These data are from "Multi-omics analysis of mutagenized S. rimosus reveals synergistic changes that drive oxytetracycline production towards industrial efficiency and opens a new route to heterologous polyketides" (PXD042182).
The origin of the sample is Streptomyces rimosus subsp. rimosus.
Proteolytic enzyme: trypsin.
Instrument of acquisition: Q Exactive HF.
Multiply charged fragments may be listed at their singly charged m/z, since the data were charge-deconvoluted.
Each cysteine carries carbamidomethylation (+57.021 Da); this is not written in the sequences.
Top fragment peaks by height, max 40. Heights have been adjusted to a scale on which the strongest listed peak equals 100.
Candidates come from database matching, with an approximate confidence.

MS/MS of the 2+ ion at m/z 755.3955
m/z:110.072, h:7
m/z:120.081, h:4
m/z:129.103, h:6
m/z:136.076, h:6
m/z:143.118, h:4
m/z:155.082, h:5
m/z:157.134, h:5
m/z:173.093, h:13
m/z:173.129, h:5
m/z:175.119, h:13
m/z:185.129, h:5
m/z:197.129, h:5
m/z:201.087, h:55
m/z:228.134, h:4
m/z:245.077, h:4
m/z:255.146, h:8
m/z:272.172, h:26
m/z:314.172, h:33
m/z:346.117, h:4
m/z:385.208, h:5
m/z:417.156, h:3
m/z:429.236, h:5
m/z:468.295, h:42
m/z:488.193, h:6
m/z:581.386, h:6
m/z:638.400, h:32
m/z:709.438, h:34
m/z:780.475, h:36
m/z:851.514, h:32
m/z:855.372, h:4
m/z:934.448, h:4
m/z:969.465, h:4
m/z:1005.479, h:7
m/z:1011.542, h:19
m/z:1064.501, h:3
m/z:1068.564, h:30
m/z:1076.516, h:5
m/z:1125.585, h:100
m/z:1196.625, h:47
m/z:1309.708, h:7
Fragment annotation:
* 175.119 = y1 +R
* 272.172 = y2 +P
* 468.295 = y4 +PV
* 638.400 = y6 +GL
* 709.438 = y7 +A
* 780.475 = y8 +A
* 851.514 = y9 +A
* 1011.542 = y10 +C
* 1068.564 = y11 +G
* 1125.585 = y12 +G
* 1196.625 = y13 +A
* 1309.708 = y14 +L
* 201.087 = b2 +AE
* 314.172 = b3 +L
* 385.208 = b4 +A
* 255.146 = y2-NH3
* 173.093 = a2
* 157.134 = int LA-CO
* 185.129 = int LA
* 197.129 = int PV
* 346.117 = int AGGC
Best hit: AELAGGCAAAGLPVPR
Confidence in the match: confident, 99%
Modified residues: only the fixed ones | Monoisotopic mass: 1508.7769 Da | Matched intensity: 86% | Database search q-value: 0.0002 | Neutral mass: 1508.776 Da